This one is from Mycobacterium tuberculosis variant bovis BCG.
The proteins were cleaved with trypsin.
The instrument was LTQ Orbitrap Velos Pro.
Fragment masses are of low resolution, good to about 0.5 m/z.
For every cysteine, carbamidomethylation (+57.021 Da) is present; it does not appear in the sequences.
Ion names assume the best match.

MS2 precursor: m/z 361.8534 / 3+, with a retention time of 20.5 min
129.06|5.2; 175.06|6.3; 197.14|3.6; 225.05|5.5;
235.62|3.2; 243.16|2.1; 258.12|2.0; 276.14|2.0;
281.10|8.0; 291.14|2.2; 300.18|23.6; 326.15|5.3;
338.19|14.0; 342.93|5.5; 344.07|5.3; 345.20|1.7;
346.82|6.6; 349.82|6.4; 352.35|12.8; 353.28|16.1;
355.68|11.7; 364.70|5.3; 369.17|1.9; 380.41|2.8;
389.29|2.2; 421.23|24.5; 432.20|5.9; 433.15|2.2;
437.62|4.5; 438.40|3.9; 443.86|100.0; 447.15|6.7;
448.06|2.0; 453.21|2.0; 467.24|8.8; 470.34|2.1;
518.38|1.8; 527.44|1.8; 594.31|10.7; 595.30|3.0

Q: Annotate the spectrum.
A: y7++ = 421.23 | y5++ = 300.18 | b3-H2O = 338.19 | b4-H2O = 467.24 | y7+++ = 281.10 | y1 = 175.06 | y6++ = 364.70 | y4++ = 235.62 | y4 = 470.34 | y3 = 369.17

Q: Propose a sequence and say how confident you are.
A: EILEETGHR
Match probability: 0.99

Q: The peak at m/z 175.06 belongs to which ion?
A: For m/z 175.06, the assignment is y1: the last residue (R), charge 1+.

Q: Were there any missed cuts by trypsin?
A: The peptide contains none.